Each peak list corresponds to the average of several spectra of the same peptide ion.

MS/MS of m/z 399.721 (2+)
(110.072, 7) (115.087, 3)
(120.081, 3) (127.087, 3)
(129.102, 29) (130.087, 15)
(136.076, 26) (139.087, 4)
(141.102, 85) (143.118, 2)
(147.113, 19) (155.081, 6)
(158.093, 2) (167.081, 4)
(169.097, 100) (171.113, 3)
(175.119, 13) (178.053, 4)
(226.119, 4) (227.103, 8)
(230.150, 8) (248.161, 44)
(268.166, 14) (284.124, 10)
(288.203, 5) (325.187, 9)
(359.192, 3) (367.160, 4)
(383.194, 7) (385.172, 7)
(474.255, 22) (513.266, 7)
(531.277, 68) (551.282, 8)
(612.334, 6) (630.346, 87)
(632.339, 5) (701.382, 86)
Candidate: PAVGPETK
Assignment confidence: 99%
Alternatives: nothing close
Mods: none; Formula: C35H59N9O12; Share of listed intensity explained: 89%; Protein match: Ferrienterobactin receptor (fepA, P05825); Location: 664-671; Protein's organism: Escherichia coli; Stretches of unproven order: P5-E6
Annotation: 169.097 (b2) | 630.346 (y6) | 701.382 (y7) | 141.102 (a2) | 531.277 (y5) | 248.161 (y2) | 129.102 (y1-H2O) | 474.255 (y4) | 147.113 (y1) | 130.087 (y1-NH3) | 268.166 (b3) | 284.124 (int. GPE) | 325.187 (b4) | 230.150 (y2-H2O) | 551.282 (b6) | 227.103 (int. PE) | 385.172 (int. GPET) | 383.194 (int. VGPE) | 513.266 (y5-H2O) | 612.334 (y6-H2O) | 155.081 (int. GP) | 127.087 (int. GP-CO) | 359.192 (y3-H2O) | 171.113 (int. AV) | 143.118 (int. AV-CO)

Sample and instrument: The analysed material came from Escherichia coli. Fragmentation mode: HCD.